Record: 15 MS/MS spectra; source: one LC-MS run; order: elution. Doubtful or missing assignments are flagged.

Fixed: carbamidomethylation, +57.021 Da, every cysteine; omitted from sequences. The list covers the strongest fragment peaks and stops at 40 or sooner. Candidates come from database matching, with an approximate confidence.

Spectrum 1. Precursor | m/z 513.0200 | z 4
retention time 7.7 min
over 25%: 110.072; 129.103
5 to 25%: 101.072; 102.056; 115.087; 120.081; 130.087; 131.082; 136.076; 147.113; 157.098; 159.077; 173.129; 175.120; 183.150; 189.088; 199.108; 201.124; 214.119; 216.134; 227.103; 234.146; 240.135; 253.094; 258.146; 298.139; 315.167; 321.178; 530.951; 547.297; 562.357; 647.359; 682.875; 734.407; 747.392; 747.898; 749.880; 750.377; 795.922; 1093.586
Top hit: GGVTGSPEASISGSKGDLKSSK, probability 90%
Mods: none
Chemical formula: C84H145N25O34
Calculated mass: 2048.0386 Da
Explained intensity: 56%
Cleavages seen: 12 of 21
Measured neutral mass: 2048.051 Da
Residues whose order the peaks leave open: G1-V3, G5-S6, S10-I11, S12-K15, G16-D17, L18-K19
Identified fragments: y1-H2O = 129.103; y11²⁺ = 547.297; y16³⁺ = 530.951; y1 = 147.113; y14²⁺ = 682.875; imm. E = 102.056; y3 = 321.178; y1-NH3 = 130.087; b3 = 214.119; y7 = 734.407; y13²⁺ = 647.359; y15²⁺+i = 747.898; internal PEA = 298.139; y15²⁺ = 747.392; y11 = 1093.586; b4 = 315.167; y16²⁺ = 795.922; y5 = 562.357; y2 = 234.146; internal GVT = 258.146; internal GVT-H2O = 240.135; y2-H2O = 216.134

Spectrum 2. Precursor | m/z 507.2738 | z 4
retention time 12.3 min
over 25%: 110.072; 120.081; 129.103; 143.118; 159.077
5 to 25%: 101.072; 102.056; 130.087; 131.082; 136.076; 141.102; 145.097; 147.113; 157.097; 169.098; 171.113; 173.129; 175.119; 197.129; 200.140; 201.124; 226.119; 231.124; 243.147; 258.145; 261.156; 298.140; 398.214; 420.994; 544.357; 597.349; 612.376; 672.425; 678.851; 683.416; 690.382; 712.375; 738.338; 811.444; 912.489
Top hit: TGVAVNKPAEFTVDAKHGGK, probability 99%
Mods: none
Chemical formula: C89H144N26O28
Calculated mass: 2025.0643 Da
Explained intensity: 59%
Cleavages seen: 10 of 19
Measured neutral mass: 2025.066 Da
Residues whose order the peaks leave open: T1-G2, A4-K7, P8-F11, A15-K16
Identified fragments: y1-H2O = 129.103; imm. H = 110.072; imm. F = 120.081; b2 = 159.077; y4 = 398.214; y7 = 712.375; imm. E = 102.056; y1 = 147.113; y3²⁺ = 131.082; y1-NH3 = 130.087; y3-H2O = 243.147; internal PAE = 298.140; b3 = 258.145; y6 = 597.349; y3 = 261.156; y13²⁺ = 678.851; y8 = 811.444; y9 = 912.489

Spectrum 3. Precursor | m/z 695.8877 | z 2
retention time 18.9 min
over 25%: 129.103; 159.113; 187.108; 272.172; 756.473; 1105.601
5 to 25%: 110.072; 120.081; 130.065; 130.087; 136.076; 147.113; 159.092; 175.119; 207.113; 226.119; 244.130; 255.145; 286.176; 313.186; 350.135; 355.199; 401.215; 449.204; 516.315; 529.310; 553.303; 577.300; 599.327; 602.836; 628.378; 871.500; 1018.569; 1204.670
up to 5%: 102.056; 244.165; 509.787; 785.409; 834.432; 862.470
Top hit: SVVSFDKVKEPR, probability 99%
Mods: none
Chemical formula: C62H103N17O19
Calculated mass: 1389.7616 Da
Explained intensity: 78%
Cleavages seen: 10 of 11
Measured neutral mass: 1389.761 Da
Residues whose order the peaks leave open: S1-V2
Identified fragments: y2 = 272.172; a2 = 159.113; b2 = 187.108; y9 = 1105.601; y6 = 756.473; y5 = 628.378; y1 = 175.119; y7 = 871.500; y4 = 529.310; y10 = 1204.670; y9²⁺ = 553.303; y8 = 1018.569; imm. F = 120.081; b3 = 286.176; y10²⁺ = 602.836; internal DK = 244.130; y2-NH3 = 255.145; b4-H2O = 355.199; y3 = 401.215; internal SFD = 350.135; internal VSFD = 449.204; y8²⁺ = 509.787; b8 = 862.470; imm. E = 102.056

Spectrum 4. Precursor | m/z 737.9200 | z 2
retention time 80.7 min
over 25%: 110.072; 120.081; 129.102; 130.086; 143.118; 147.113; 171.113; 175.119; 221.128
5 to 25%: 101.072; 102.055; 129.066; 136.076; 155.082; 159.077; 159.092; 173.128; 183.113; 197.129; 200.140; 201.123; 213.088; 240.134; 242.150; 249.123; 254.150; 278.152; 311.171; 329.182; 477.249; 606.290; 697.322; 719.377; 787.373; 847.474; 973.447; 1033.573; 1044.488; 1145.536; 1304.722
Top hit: AVASLSVKLEQAMK, probability 99%
Mods: none
Chemical formula: C64H115N17O20S
Calculated mass: 1473.8225 Da
Explained intensity: 62%
Cleavages seen: 10 of 13
Measured neutral mass: 1473.825 Da
Residues whose order the peaks leave open: A1-V2, S6-V7, Q11-A12
Identified fragments: y1-H2O = 129.102; a2 = 143.118; b2 = 171.113; y1 = 147.113; y1-NH3 = 130.086; y9 = 1033.573; y7 = 847.474; b3 = 242.150; y6 = 719.377; b4-H2O = 311.171; internal SL-CO = 173.128; imm. Q = 101.072; internal SL = 201.123; y2 = 278.152; imm. E = 102.055; b4 = 329.182; internal SL-H2O = 183.113; y5 = 606.290; y4 = 477.249; internal AS = 159.077; y12 = 1304.722

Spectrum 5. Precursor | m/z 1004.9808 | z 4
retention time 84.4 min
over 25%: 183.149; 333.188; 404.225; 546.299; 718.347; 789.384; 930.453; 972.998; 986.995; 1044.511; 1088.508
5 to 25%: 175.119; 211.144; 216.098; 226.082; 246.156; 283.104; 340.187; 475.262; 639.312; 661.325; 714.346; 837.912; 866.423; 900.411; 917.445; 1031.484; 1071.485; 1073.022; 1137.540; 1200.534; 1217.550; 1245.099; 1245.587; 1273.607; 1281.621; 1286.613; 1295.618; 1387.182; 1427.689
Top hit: FREIQQELSSGRNEGQLN(+0.98)GETNTPIEGNQAGDAAASAR, probability 99%
Mods: deamidation on N18
Chemical formula: C163H262N54O65
Calculated mass: 4015.8856 Da
Explained intensity: 88%
Cleavages seen: 21 of 37
Measured neutral mass: 4015.894 Da
Residues whose order the peaks leave open: F1-I4, Q5-E14, T21-T23, P24-I25, D32-A33
Identified fragments: y8 = 718.347; y9 = 789.384; b18²⁺ = 1044.511; b4 = 546.299; internal PI-CO = 183.149; y12 = 1088.508; b17²⁺ = 986.995; b16²⁺ = 930.453; y3 = 333.188; y4 = 404.225; y1 = 175.119; y5 = 475.262; b20²⁺ = 1137.540; y13 = 1217.550; y10 = 917.445; internal PI = 211.144; y15²⁺ = 714.346; internal TN = 216.098; internal PIE = 340.187; y7 = 661.325; b23²⁺ = 1295.618; y15 = 1427.689; b23-H2O²⁺ = 1286.613; b14²⁺ = 837.912; y11 = 1031.484; y13-NH3 = 1200.534; y2 = 246.156; b19²⁺ = 1073.022; y12-NH3 = 1071.485; y10-NH3 = 900.411; internal PIEGNQ = 639.312; b15²⁺ = 866.423

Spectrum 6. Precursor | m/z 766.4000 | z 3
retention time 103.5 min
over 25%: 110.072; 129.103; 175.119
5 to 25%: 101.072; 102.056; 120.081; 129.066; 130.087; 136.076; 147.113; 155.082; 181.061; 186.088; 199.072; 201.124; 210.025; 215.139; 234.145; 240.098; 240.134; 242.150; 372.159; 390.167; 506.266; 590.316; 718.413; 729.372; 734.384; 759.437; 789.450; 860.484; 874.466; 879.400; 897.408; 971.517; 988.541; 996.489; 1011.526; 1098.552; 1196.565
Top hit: ELM(+15.99)LHAADVEALQAAKEQVSK, probability 99%
Mods: oxidation on M3
Chemical formula: C98H165N27O34S
Calculated mass: 2296.1733 Da
Explained intensity: 60%
Cleavages seen: 11 of 20
Measured neutral mass: 2296.178 Da
Residues whose order the peaks leave open: E1-M3, L4-D8, E10-A11, E17-V19
Identified fragments: y1-H2O = 129.103; imm. H = 110.072; imm. Q = 101.072; a1 = 102.056; y8 = 860.484; a2 = 215.139; y2 = 234.145; y1 = 147.113; y1-NH3 = 130.087; y7 = 789.450; y9-NH3 = 971.517; b8 = 897.408; b11 = 1196.565; b9 = 996.489; b8-H2O = 879.400; y9 = 988.541; y6 = 718.413; y5 = 590.316; b3-H2O = 372.159; b3 = 390.167

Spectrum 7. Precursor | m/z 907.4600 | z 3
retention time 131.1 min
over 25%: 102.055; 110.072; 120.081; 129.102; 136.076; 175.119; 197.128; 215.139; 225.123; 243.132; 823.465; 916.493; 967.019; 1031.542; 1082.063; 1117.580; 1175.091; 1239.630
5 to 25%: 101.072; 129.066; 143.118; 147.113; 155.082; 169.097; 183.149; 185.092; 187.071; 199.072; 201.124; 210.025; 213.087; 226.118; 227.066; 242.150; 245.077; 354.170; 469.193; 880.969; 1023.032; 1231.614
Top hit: ELEDATETADAMNREVSSLKNKLR, probability 90%
Mods: none
Chemical formula: C111H190N34O43S
Calculated mass: 2719.3447 Da
Explained intensity: 59%
Cleavages seen: 10 of 23
Measured neutral mass: 2719.358 Da
Residues whose order the peaks leave open: E1-L2, A11-L23
Identified fragments: a2 = 215.139; y14²⁺ = 823.465; y17²⁺ = 967.019; y19²⁺ = 1082.063; a1 = 102.055; y1 = 175.119; y18²⁺ = 1031.542; y20²⁺ = 1117.580; y21²⁺ = 1175.091; y16²⁺ = 916.493; b2-H2O = 225.123; b2 = 243.132; y22²⁺ = 1239.630; internal DA = 187.071; internal ED = 245.077; b4-H2O = 469.193; b3-H2O = 354.170; y18-NH3²⁺ = 1023.032; internal ED-H2O = 227.066; y15²⁺ = 880.969; internal SL = 201.124

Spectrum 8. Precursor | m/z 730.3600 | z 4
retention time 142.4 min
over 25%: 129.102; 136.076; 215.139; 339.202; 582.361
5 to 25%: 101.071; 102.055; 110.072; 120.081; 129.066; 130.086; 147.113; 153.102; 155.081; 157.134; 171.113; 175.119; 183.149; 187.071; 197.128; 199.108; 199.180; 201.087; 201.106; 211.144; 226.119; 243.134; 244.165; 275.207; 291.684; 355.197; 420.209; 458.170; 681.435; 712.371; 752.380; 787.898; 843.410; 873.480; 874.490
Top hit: ELLDKMLADDAEAGAEDEKEVEELKK, probability 60%
Measured neutral mass: 2917.411 Da
Identified fragments: y1-H2O = 129.102; a2 = 215.139; y1 = 147.113; a1 = 102.055; y14²⁺ = 787.898; y13²⁺ = 752.380; y1-NH3 = 130.086; b2 = 243.134; y7 = 874.490; b6-H2O = 712.371; y2 = 275.207; y15-H2O²⁺ = 843.410

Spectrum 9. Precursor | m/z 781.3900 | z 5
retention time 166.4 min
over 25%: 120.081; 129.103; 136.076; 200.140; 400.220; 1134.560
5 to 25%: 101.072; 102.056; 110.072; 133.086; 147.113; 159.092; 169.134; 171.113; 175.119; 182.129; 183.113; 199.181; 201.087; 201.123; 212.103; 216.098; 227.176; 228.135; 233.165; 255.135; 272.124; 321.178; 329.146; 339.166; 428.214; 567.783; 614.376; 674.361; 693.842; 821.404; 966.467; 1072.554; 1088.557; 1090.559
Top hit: QVFLATWKDIPNENELQFQIKECHLNADTVSSK, probability 60%
Measured neutral mass: 3901.914 Da
Identified fragments: imm. F = 120.081; y1-H2O = 129.103; a2 = 200.140; imm. H = 110.072; b2 = 228.135; a1 = 101.072; imm. W = 159.092; y8 = 821.404; y3 = 321.178; y1 = 147.113; imm. E = 102.056; b9-NH3 = 1072.554

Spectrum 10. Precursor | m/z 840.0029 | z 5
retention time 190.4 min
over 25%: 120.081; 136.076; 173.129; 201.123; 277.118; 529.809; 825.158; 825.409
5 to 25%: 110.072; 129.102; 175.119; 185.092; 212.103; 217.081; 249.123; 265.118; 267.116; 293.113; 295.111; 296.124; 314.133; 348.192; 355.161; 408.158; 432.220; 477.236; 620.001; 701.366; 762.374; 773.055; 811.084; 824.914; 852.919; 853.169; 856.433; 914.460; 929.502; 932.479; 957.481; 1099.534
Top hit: SIFEMYEPSELESSHLTDQDNEIRATDLPERFQLR, probability 90%
Mods: none
Chemical formula: C181H279N49O64S
Calculated mass: 4194.9804 Da
Explained intensity: 77%
Cleavages seen: 11 of 34
Measured neutral mass: 4194.978 Da
Residues whose order the peaks leave open: S1-I2, M5-E7, P8-L11, H15-L16, T17-D20, N21-D27, L28-L34
Identified fragments: y8²⁺ = 529.809; imm. F = 120.081; a2 = 173.129; internal FE = 277.118; imm. Y = 136.076; b2 = 201.123; internal FE-CO = 249.123; internal MY-CO = 267.116; y28³⁺ = 1099.534; y23³⁺ = 914.460; internal EPS = 314.133; internal EPS-H2O = 296.124; y1 = 175.119; b3 = 348.192; b4 = 477.236; internal YE = 293.113; internal FEM = 408.158; y24³⁺ = 957.481; y15³⁺ = 620.001; internal YE-CO = 265.118; internal PS = 185.092; y21³⁺ = 856.433; internal SE = 217.081; internal MY = 295.111; y19³⁺ = 773.055; y15²⁺ = 929.502; imm. H = 110.072

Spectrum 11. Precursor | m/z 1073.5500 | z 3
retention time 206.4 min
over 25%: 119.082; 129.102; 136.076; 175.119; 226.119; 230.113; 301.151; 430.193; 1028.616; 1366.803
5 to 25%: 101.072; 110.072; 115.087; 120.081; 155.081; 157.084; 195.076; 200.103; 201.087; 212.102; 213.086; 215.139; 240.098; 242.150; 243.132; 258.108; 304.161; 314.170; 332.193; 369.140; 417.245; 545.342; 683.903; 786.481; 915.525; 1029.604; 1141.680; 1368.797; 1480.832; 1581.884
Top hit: TQAEIEQEMATLQYTNPQLLEQLKIER via the M+1 peak, probability 65%; TQAEIEQ(+0.98)EMATLQYTNPQLLEQLKIER, probability 10%; TQAEIEQEMATLQ(+0.98)YTNPQLLEQLKIER, probability 10%
Measured neutral mass: 3217.628 Da (M+1 peak)
Identified fragments (top candidate): b2 = 230.113; y11 = 1366.803; b3 = 301.151; b4 = 430.193; imm. Y = 136.076; y1 = 175.119; internal PQ = 226.119; y8 = 1028.616; internal EQ-H2O = 240.098; internal EQ = 258.108; internal AE = 201.087; y7 = 915.525; imm. Q = 101.072; internal EI = 243.132; internal TL = 215.139; y2 = 304.161; y13 = 1581.884; internal LQ = 242.150; y11²⁺ = 683.903; b2-H2O = 212.102; y6 = 786.481; b2-NH3 = 213.086; y3 = 417.245; y4 = 545.342; internal AEI = 314.170; internal QA = 200.103; y12 = 1480.832

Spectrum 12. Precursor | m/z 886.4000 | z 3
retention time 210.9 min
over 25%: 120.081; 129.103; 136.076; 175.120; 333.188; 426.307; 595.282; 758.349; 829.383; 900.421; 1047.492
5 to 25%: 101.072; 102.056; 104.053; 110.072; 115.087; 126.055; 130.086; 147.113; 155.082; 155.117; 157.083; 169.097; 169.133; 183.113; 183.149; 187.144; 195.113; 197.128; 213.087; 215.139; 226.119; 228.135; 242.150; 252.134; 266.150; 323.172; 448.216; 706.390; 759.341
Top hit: KLLAPDMFTESDDM(+15.99)FAAYFDSAR, probability 50%; KLLAPDM(+15.99)FTESDDMFAAYFDSAR, probability 40%
Measured neutral mass: 2656.178 Da
Identified fragments (top candidate): imm. F = 120.081; y7 = 829.383; y8 = 900.421; imm. Y = 136.076; y3 = 333.188; y6 = 758.349; y1 = 175.120; y5 = 595.282; y9 = 1047.492; b4 = 426.307; internal PD = 213.087; internal AP = 169.097; imm. E = 102.056; y4 = 448.216; b3-H2O²⁺ = 169.133; imm. M = 104.053

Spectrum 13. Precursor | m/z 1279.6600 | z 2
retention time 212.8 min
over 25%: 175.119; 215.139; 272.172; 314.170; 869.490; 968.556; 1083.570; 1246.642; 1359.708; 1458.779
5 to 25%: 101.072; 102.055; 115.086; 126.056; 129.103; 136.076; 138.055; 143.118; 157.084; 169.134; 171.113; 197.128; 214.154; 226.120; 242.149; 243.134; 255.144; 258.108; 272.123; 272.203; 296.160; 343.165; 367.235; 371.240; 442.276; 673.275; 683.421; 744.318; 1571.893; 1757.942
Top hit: EIAVGDSEGQIVIYDVGEQIAVPR via the M+1 peak, probability 60%; EIAVGDSEGQ(+0.98)IVIYDVGEQIAVPR, probability 30%
Measured neutral mass: 2557.305 Da (M+1 peak)
Identified fragments (top candidate): y2 = 272.172; y11 = 1246.642; y9 = 968.556; y8 = 869.490; a2 = 215.139; y1 = 175.119; y13 = 1458.779; b3 = 314.170; y12 = 1359.708; y10 = 1083.570; b3-H2O = 296.160; y4 = 442.276; internal AV = 171.113; b2 = 243.134; imm. Y = 136.076; y6 = 683.421; y3 = 371.240; imm. Q = 101.072; internal AV-CO = 143.118; internal QI = 242.149; internal VGD = 272.123; y14 = 1571.893; internal QI-CO = 214.154; internal VP-CO = 169.134; internal VP = 197.128; internal EQ = 258.108; y2-NH3 = 255.144; a1 = 102.055

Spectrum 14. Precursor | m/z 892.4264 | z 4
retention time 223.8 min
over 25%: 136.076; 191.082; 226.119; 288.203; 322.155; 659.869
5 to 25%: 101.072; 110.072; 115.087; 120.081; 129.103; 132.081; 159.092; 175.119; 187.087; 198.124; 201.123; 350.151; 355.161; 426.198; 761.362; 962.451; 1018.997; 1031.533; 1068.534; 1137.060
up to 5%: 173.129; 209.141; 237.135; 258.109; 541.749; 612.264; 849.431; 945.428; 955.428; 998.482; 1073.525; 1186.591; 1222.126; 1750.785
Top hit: YWPQEAGEYAVHVLCNSEDIRLSPFMADIR, probability 90%
Mods: only the fixed ones
Chemical formula: C159H236N42O48S2
Calculated mass: 3565.6759 Da
Explained intensity: 78%
Cleavages seen: 11 of 29
Measured neutral mass: 3565.676 Da
Residues whose order the peaks leave open: Y1-W2, P3-Y9, C15-D19, I20-S23, P24-D28
Identified fragments: y2 = 288.203; imm. Y = 136.076; a2 = 322.155; internal PQ = 226.119; y11²⁺ = 659.869; imm. H = 110.072; y1 = 175.119; internal PQE = 355.161; y17²⁺ = 1018.997; y9-H2O = 1031.533; imm. F = 120.081; b2 = 350.151; y19²⁺ = 1137.060; imm. W = 159.092; internal PQ-CO = 198.124; y18²⁺ = 1068.534; y16²⁺ = 962.451; internal PQEA = 426.198; imm. Q = 101.072; internal LS = 201.123; internal VH = 237.135; internal QE = 258.109; internal LS-CO = 173.129; y7 = 849.431; internal VH-CO = 209.141; y21²⁺ = 1222.126; y20²⁺ = 1186.591; internal PQEAGE = 612.264

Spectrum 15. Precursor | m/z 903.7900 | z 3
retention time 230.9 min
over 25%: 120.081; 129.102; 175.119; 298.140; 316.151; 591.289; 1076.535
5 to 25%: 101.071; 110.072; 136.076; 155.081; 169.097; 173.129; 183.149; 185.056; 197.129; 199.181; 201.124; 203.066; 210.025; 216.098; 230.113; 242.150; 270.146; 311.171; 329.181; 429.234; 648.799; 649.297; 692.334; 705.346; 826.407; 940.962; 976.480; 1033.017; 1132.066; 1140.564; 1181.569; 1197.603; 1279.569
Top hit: DSLIQSLATQLELDGFERGPFSER via the M+1 peak, probability 90%
Mods: none
Chemical formula: C118H186N32O41
Calculated mass: 2707.3453 Da
Explained intensity: 81%
Cleavages seen: 13 of 23
Measured neutral mass: 2708.348 Da (M+1 peak)
Residues whose order the peaks leave open: D1-S2, T9-Q10, L11-E12, G15-R18, G19-E23
Identified fragments: y10²⁺ = 591.289; b3-H2O = 298.140; imm. F = 120.081; b3 = 316.151; y1 = 175.119; y19²⁺ = 1076.535; y10 = 1181.569; y17²⁺ = 976.480; y11²⁺+i = 649.297; y11²⁺ = 648.799; b2 = 203.066; internal SL = 201.124; imm. Q = 101.071; internal SL-CO = 173.129; y20²⁺ = 1140.564; y16²⁺ = 940.962; internal IQ = 242.150; y12²⁺ = 705.346; b4 = 429.234; internal IQS-H2O = 311.171; y18²⁺ = 1033.017; internal TQ = 230.113; internal QS = 216.098; y14²⁺ = 826.407; y6 = 692.334; b2-H2O = 185.056; internal GP = 155.081; y11-NH3 = 1279.569; internal IQS = 329.181

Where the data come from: Organism(s): Homo sapiens. Sample details: material: peripheral blood mononuclear cells; treatment: inflammatory stimulation plus dexamethasone; extract: nuclear proteins; method: Q Exactive LC-MS/MS. Digestion: trypsin. The fragments were produced by HCD.